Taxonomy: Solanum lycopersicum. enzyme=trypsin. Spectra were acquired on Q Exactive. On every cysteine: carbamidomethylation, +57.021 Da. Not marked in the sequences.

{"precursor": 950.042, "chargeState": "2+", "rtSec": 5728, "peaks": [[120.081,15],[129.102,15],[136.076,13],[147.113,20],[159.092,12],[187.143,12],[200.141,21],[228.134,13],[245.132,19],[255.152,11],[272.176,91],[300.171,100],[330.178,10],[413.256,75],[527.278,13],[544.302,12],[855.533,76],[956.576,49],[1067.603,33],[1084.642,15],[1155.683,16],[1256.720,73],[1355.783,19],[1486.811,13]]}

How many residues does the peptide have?
The peptide has 17 residues.

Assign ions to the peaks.
147.113 -> y1 +K, 855.533 -> y8, 956.576 -> y9 +T, 1084.642 -> y10 +Q, 1155.683 -> y11 +A, 1256.720 -> y12 +T, 1355.783 -> y13 +V, 1486.811 -> y14 +M, 300.171 -> b2 +WI, 413.256 -> b3 +L, 544.302 -> b4 +M, 129.102 -> y1-18, 1067.603 -> y10-17, 272.176 -> a2, 200.141 -> internal NI-28, 228.134 -> internal NI, 245.132 -> internal LM, 159.092 -> W immonium

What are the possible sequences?
WILMVTAQTPTNIAVIK
Certainty: confident, 99%

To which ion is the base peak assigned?
m/z 300.171 is labelled b2, which refers to the first 2 residues (WI), charge 1+.

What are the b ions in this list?
b2, b3 and b4.

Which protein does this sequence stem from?
Diphosphomevalonate decarboxylase (MDC, A8WBX7), residues 9 to 25.